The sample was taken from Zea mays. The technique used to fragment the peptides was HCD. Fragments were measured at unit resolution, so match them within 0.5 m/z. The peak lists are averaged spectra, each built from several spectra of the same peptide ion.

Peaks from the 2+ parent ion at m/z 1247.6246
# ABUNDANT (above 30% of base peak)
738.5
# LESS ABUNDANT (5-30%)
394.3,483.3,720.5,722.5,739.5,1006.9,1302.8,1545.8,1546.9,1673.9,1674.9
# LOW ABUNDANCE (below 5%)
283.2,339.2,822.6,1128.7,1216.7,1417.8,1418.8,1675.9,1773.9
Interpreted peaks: 738.5 -> y8; 1128.7 -> y12; 1302.8 -> y14 +SS; 1417.8 -> y15 +D; 1545.8 -> y17 +GA; 1673.9 -> y19 +GA; 483.3 -> b6; 722.5 -> b9 +PAA; 720.5 -> y8-H2O; 822.6 -> y9-NH3; 283.2 -> a4; 739.5 -> y8 iso1; 1418.8 -> y15 iso1; 1546.9 -> y17 iso1; 1674.9 -> y19 iso1
Match: PAAAATPAAVGAGADSSSTTTPPPAAASK (prob. 0.90)
Mods: none; Molecular formula: C105H172N30O40; Share of listed intensity explained: 90%; Backbone bonds with an ion: 8 of 28; Order taken from the database: P1-T6, P7-A9, G11-A12, G13-A14, S18-T21, P22-K29